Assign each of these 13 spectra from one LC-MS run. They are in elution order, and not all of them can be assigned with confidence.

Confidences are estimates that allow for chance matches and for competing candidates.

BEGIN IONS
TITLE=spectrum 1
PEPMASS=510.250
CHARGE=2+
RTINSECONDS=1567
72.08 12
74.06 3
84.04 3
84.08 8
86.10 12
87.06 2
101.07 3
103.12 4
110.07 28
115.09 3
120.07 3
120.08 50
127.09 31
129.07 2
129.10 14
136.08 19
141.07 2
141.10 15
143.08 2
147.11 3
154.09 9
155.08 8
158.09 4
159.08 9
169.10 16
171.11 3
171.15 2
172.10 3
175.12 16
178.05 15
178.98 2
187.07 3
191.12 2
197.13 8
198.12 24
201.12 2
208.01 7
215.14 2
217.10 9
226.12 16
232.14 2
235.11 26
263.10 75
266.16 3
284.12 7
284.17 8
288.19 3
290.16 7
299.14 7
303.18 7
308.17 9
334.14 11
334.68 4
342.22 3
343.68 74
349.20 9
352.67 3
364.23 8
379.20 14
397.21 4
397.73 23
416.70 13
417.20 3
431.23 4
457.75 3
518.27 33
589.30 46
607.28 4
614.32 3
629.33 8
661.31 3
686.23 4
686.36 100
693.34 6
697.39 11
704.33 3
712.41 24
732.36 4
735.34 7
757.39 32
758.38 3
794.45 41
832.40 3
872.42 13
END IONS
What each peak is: 175.12 is y1, 232.14 is y2, 303.18 is y3, 431.23 is y4, 518.27 is y5, 589.30 is y6, 686.36 is y7, 343.68 is y7^2+, 757.39 is y8, 379.20 is y8^2+, 872.42 is y9, 263.10 is b2, 334.14 is b3, 158.09 is y1-NH3, 334.68 is y7-H2O^2+, 235.11 is a2, 129.07 is internal AG, 141.07 is internal AS-H2O, 141.10 is internal AP-CO, 159.08 is internal AS, 169.10 is internal AP, 187.07 is internal DA, 284.12 is internal DAP, 84.04 is imm Q-NH3, 101.07 is imm Q, 120.08 is imm F
Candidate: FDAPASQAGR
ID confidence: 99%
Monoisotopic mass: 1018.4832 Da

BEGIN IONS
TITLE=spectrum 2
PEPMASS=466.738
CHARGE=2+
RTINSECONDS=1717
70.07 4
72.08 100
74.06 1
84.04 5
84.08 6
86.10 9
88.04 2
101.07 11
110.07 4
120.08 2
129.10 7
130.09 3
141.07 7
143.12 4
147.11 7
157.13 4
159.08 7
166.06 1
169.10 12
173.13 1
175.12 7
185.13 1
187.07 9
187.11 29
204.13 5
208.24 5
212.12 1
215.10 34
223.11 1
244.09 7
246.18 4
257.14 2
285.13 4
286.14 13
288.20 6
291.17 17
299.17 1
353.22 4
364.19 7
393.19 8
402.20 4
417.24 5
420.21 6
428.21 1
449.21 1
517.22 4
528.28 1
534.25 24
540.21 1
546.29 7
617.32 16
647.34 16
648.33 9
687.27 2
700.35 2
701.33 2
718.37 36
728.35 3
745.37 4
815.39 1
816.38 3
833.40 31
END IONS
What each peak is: 147.11 is y1, 204.13 is y2, 291.17 is y3, 420.21 is y4, 534.25 is y5, 647.34 is y6, 718.37 is y7, 833.40 is y8, 215.10 is b2, 286.14 is b3, 129.10 is y1-H2O, 130.09 is y1-NH3, 402.20 is y4-H2O, 517.22 is y5-NH3, 815.39 is y8-H2O, 816.38 is y8-NH3, 187.11 is a2, 157.13 is internal AL-CO, 159.08 is internal DA-CO, 185.13 is internal AL, 187.07 is internal DA, 244.09 is internal NE, 299.17 is internal ALN, 428.21 is internal ALNE, 72.08 is imm V, 84.04 is imm E-H2O, 84.08 is imm K-NH3, 86.10 is imm L/I, 88.04 is imm D
Candidate: VDALNESGK
ID confidence: 99%
Monoisotopic mass: 931.4611 Da

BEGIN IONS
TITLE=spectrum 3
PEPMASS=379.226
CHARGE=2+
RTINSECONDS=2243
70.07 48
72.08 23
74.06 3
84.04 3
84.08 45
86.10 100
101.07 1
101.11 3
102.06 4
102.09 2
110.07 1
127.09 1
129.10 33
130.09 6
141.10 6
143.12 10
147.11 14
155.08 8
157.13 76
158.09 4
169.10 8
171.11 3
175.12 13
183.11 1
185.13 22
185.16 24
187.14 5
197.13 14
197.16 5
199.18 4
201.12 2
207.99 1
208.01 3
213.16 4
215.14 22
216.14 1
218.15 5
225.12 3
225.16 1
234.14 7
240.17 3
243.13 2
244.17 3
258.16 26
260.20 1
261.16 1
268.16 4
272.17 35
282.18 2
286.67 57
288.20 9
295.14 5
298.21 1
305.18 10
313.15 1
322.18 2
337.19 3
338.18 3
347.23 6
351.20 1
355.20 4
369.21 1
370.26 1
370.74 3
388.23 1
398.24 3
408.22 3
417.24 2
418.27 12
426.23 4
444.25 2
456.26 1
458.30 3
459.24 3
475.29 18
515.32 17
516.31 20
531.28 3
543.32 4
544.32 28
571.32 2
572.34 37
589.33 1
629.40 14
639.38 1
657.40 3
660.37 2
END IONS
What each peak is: 147.11 is y1, 234.14 is y2, 347.23 is y3, 418.27 is y4, 515.32 is y5, 258.16 is y5^2+, 243.13 is b2, 129.10 is y1-H2O, 130.09 is y1-NH3, 201.12 is y4-NH3^2+, 225.12 is b2-H2O, 322.18 is b3-H2O, 102.06 is a1, 215.14 is a2, 282.18 is internal LPA, 369.21 is internal PALS, 70.07 is imm P, 84.04 is imm E-H2O, 84.08 is imm K-NH3, 86.10 is imm L/I, 101.11 is imm K
Candidate: ELPALSK
ID confidence: 95%
Monoisotopic mass: 756.4382 Da

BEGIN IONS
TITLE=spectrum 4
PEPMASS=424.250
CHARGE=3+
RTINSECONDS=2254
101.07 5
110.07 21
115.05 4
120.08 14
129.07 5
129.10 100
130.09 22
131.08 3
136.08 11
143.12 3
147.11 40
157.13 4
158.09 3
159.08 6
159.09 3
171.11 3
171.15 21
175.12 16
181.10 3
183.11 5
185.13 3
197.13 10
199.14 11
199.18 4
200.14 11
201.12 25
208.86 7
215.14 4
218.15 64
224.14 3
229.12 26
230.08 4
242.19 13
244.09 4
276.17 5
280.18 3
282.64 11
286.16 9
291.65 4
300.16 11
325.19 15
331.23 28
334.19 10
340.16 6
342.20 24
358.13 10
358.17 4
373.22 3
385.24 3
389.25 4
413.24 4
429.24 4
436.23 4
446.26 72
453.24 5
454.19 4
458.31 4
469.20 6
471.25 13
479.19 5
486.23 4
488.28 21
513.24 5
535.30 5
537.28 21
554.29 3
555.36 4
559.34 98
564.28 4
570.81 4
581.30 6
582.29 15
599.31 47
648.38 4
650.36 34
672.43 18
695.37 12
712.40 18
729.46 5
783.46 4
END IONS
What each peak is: 147.11 is y1, 218.15 is y2, 331.23 is y3, 446.26 is y4, 559.34 is y5, 280.18 is y5^2+, 672.43 is y6, 242.19 is b2, 471.25 is b5, 599.31 is b6, 300.16 is b6^2+, 712.40 is b7, 129.10 is y1-H2O, 130.09 is y1-NH3, 200.14 is y2-H2O, 201.12 is y2-NH3, 429.24 is y4-NH3, 783.46 is y7-NH3, 570.81 is y11-NH3^2+, 453.24 is b5-H2O, 581.30 is b6-H2O, 582.29 is b6-NH3, 291.65 is b6-NH3^2+, 695.37 is b7-NH3, 115.05 is internal GG, 157.13 is internal IA-CO, 185.13 is internal IA, 229.12 is internal LD, 230.08 is internal GGD, 244.09 is internal DQ, 342.20 is internal LLD, 358.13 is internal GGDQ, 413.24 is internal LDIA, 101.07 is imm Q
Candidate: LKGGDQLLDIAK
ID confidence: 99%
Monoisotopic mass: 1269.7293 Da

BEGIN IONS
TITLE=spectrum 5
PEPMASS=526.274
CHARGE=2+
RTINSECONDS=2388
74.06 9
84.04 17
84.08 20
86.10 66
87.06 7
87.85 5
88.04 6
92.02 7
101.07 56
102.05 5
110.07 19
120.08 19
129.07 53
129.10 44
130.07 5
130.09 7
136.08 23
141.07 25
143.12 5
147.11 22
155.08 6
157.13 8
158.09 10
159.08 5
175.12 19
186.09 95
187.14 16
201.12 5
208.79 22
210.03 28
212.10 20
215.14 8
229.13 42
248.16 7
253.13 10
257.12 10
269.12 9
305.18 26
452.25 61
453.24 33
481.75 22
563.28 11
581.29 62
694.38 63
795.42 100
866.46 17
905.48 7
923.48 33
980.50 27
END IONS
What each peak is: 147.11 is y1, 248.16 is y2, 305.18 is y3, 452.25 is y4, 581.29 is y5, 694.38 is y6, 795.42 is y7, 866.46 is y8, 923.48 is y9, 980.50 is y10, 129.07 is b2, 186.09 is b3, 257.12 is b4, 129.10 is y1-H2O, 130.09 is y1-NH3, 563.28 is y5-H2O, 905.48 is y9-H2O, 481.75 is y10-H2O^2+, 453.24 is b6-H2O, 101.07 is a2, 158.09 is a3, 229.13 is a4, 141.07 is internal GT-H2O, 159.08 is internal GT, 187.14 is internal TL-CO, 215.14 is internal TL, 74.06 is imm T, 84.04 is imm E-H2O, 84.08 is imm K-NH3, 86.10 is imm L/I, 102.05 is imm E, 120.08 is imm F
Candidate: AGGATLEFGTK
ID confidence: 99%
Monoisotopic mass: 1050.5346 Da

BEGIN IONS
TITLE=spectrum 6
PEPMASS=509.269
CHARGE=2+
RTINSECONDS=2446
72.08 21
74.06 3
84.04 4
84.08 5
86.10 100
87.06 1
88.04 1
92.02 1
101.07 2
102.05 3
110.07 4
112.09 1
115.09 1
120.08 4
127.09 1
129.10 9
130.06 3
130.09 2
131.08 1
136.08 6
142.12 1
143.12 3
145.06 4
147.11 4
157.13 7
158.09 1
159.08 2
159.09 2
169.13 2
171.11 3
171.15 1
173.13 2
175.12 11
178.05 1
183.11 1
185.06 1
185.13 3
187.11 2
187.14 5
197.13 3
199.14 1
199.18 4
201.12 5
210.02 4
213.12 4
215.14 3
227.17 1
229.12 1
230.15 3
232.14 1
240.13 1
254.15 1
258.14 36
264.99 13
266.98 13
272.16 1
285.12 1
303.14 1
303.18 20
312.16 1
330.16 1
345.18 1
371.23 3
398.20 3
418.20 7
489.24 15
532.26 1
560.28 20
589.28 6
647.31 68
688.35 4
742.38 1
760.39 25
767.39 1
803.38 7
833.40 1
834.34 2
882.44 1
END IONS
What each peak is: 175.12 is y1, 232.14 is y2, 303.18 is y3, 418.20 is y4, 489.24 is y5, 560.28 is y6, 647.31 is y7, 760.39 is y8, 145.06 is b2, 258.14 is b3, 371.23 is b4, 158.09 is y1-NH3, 742.38 is y8-H2O, 240.13 is b3-H2O, 230.15 is a3, 131.08 is internal SA-CO, 143.12 is internal GL-CO, 159.08 is internal SA, 171.11 is internal GL, 173.13 is internal LS-CO, 183.11 is internal LS-H2O, 199.18 is internal LL-CO, 201.12 is internal LS, 227.17 is internal LL, 254.15 is internal LSA-H2O, 272.16 is internal LSA, 86.10 is imm L/I, 88.04 is imm D, 112.09 is imm R-NH3
Candidate: SGLLSAADAGR
ID confidence: 99%
Monoisotopic mass: 1016.5251 Da

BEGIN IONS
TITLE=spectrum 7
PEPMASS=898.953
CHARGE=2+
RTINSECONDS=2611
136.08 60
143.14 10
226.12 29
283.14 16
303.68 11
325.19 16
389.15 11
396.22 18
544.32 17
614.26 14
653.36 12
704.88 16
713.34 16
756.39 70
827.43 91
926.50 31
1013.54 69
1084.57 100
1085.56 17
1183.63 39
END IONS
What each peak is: 544.32 is y5, 756.39 is y7, 827.43 is y8, 926.50 is y9, 1013.54 is y10, 1084.57 is y11, 1183.63 is y12, 704.88 is y15^2+, 389.15 is b3, 614.26 is b6, 713.34 is b7, 226.12 is internal PGA, 325.19 is internal PGAV, 396.22 is internal PGAVA
Candidate: SWDPGAVASVAPDAQVAR
ID confidence: 90%
Monoisotopic mass: 1795.8853 Da

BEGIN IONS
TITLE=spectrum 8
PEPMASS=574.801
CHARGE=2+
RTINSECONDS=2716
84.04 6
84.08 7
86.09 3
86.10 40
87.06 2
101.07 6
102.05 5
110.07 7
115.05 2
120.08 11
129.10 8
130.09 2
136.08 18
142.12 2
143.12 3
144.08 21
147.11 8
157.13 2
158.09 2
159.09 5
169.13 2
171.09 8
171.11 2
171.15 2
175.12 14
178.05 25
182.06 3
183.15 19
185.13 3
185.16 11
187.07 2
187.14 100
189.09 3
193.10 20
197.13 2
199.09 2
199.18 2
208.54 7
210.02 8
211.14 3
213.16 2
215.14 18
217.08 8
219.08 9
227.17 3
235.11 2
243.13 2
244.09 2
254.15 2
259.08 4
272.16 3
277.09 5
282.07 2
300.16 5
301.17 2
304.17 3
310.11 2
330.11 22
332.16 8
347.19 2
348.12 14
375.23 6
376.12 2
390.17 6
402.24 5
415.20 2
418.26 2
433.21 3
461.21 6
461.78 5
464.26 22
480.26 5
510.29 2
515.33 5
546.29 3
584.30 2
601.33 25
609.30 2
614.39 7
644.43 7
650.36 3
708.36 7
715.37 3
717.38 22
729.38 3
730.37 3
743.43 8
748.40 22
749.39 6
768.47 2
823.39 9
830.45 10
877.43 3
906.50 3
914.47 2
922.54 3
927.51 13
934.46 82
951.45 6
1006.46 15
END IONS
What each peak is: 175.12 is y1, 375.23 is y3, 601.33 is y5, 301.17 is y5^2+, 748.40 is y6, 877.43 is y7, 934.46 is y8, 215.14 is b2, 272.16 is b3, 158.09 is y1-NH3, 584.30 is y5-NH3, 197.13 is b2-H2O, 254.15 is b3-H2O, 187.14 is a2, 300.16 is internal IGE, 84.04 is imm E-H2O, 86.10 is imm L/I, 102.05 is imm E, 120.08 is imm F
Candidate: TIGEFPETVR
ID confidence: 99%
Monoisotopic mass: 1147.5873 Da
Looks chimeric with: GGEYEVLGVAR, charge 2, m/z 575.30; its peaks: 115.05 is b2, 244.09 is b3, 402.24 is y4, 515.33 is y5, 614.39 is y6, 906.50 is y8

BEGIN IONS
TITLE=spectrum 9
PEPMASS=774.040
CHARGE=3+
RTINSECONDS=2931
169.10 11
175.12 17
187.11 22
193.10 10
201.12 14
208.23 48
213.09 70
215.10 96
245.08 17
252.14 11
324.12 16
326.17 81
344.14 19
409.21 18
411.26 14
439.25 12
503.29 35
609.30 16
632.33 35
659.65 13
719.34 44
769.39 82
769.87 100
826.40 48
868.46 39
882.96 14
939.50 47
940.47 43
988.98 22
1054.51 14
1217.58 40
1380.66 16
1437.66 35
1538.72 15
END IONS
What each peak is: 175.12 is y1, 503.29 is y4, 632.33 is y5, 769.39 is y6, 868.46 is y7, 939.50 is y8, 1054.51 is y9, 1217.58 is y10, 609.30 is y10^2+, 1380.66 is y11, 1437.66 is y12, 719.34 is y12^2+, 1538.72 is y13, 769.87 is y13^2+, 826.40 is y14^2+, 882.96 is y15^2+, 988.98 is y17^2+, 215.10 is b2, 344.14 is b3, 940.47 is b9, 187.11 is a2, 201.12 is internal TV, 213.09 is internal PD, 245.08 is internal DE, 326.17 is internal PDL, 439.25 is internal PDLL
Candidate: VDEPDLLTGYYDAVHEQTVR
ID confidence: 99%
Monoisotopic mass: 2319.1019 Da

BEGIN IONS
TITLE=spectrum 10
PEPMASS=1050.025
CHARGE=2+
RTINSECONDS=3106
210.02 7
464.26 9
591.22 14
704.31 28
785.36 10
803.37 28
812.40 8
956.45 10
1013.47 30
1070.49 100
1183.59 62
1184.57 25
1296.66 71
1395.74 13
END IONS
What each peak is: 464.26 is y4, 812.40 is y8, 956.45 is y10, 1013.47 is y11, 1070.49 is y12, 1183.59 is y13, 1296.66 is y14, 1395.74 is y15, 591.22 is b6, 704.31 is b7, 803.37 is b8, 785.36 is b8-H2O
Candidate: TDTSADLVILGGGSGGYAAAFR
ID confidence: 90%
Monoisotopic mass: 2098.0331 Da

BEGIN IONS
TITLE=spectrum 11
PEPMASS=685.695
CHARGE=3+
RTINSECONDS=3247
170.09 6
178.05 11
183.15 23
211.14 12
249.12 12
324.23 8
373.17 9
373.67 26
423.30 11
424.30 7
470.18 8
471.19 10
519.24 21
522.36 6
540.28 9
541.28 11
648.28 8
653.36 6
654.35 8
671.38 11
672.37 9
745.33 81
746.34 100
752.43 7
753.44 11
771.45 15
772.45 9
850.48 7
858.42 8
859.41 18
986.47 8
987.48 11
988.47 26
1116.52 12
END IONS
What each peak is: 519.24 is y5, 648.28 is y6, 745.33 is y7, 373.17 is y7^2+, 858.42 is y8, 986.47 is y10, 540.28 is b5-H2O, 653.36 is b6-H2O, 752.43 is b7-H2O, 249.12 is a2, 324.23 is internal PII, 423.30 is internal PIIV, 470.18 is internal PEGGE
Candidate: EFAPIIVVAEGALPEGGEEK
ID confidence: 90%
Monoisotopic mass: 2054.0572 Da

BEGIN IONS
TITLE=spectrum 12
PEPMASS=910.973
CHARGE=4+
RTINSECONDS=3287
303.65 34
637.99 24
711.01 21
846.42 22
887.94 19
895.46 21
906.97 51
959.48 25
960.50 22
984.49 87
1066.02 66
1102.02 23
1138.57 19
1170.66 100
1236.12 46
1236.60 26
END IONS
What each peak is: 846.42 is y7, 959.48 is y8, 984.49 is y17^2+, 1066.02 is y18^2+, 711.01 is y18^3+, 1236.12 is y22^2+, 1170.66 is b10
Candidate: DLDLLRPIYAPTAAYGHFGRPELDLPWESTAR
ID confidence: 60%

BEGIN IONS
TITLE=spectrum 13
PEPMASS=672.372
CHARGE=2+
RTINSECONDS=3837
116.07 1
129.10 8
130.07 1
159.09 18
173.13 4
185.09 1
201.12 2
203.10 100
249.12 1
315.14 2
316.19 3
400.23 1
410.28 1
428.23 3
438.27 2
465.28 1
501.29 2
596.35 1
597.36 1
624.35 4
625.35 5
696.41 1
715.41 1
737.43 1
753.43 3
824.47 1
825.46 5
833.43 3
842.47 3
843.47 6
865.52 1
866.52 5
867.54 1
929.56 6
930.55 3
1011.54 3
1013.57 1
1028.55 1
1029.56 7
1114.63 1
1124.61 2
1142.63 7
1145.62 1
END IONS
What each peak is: 203.10 is y2, 316.19 is y3, 842.47 is b8, 1028.55 is b9, 185.09 is y2-H2O, 696.41 is b6-H2O, 753.43 is b7-H2O, 824.47 is b8-H2O, 825.46 is b8-NH3, 1011.54 is b9-NH3, 1124.61 is b10-NH3, 249.12 is a2, 315.14 is internal GAW, 428.23 is internal IGAW, 438.27 is internal PVIGA, 624.35 is internal PVIGAW, 159.09 is imm W
Candidate: EFKPVIGAWLPS
ID confidence: 90%
Monoisotopic mass: 1342.7285 Da

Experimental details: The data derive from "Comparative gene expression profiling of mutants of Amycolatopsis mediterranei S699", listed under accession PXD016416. The sample was obtained from Amycolatopsis mediterranei S699. Proteome profiling compares wild type Amycolatopsis mediterranei S699 with the mutant DCO#34, which produces 24-desmethylrifamycin B, at 42 h and 96 h of growth to study how rifamycin and its analog are made. A strain that does not produce the analog serves as negative control. Sample conditions: material: cells. Enzymatic digestion was performed using trypsin. The instrument was Q Exactive.